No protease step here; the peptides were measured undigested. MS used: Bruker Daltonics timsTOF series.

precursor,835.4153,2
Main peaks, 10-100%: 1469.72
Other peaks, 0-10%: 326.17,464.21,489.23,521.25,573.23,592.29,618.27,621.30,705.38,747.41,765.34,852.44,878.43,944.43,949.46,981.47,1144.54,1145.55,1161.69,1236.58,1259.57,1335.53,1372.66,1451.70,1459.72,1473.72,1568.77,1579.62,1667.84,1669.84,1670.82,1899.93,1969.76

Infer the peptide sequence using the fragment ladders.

The precursor at m/z 835.4153, charge 2+, has a neutral mass of 1668.816 Da.

y ions, from the C-terminus, starting at water plus a proton (19.018):
y 521.25: +502.23 = a gap, left open
y 592.29: +71.04 = A
y 705.38: +113.09 = L/I
y 852.44: +147.06 = F
y 981.47: +129.03 = E
y 1144.54: +163.07 = Y
y 1259.57: +115.03 = D
y 1372.66: +113.09 = L/I
y 1469.72: +97.06 = P
y 1568.77: +99.05 = V
From the final y ion to the whole peptide (MH+): 101.05 = T

Partial sequence: TVPLDYEFLA(502.23 Da). Mass does not tell L from I, so L stands for either.

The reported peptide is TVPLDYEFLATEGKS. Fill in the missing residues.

TEGKS weighs 502.239, for the gap of 502.23.
Peptide mass: 1668.825 Da (calculated).

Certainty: 99%
Annotation: 1469.72: y13; 1451.70: y13-18; 521.25: y5; 981.47: y9; 852.44: y8; 1670.82: precursor M+1; 1259.57: y11; 765.34: int(PLDYEF); 592.29: y6; 326.17: int(PLD); 618.27: int(PLDYE); 1669.84: precursor; 489.23: int(PLDY); 1372.66: y12; 1568.77: y14; 1144.54: y10; 705.38: y7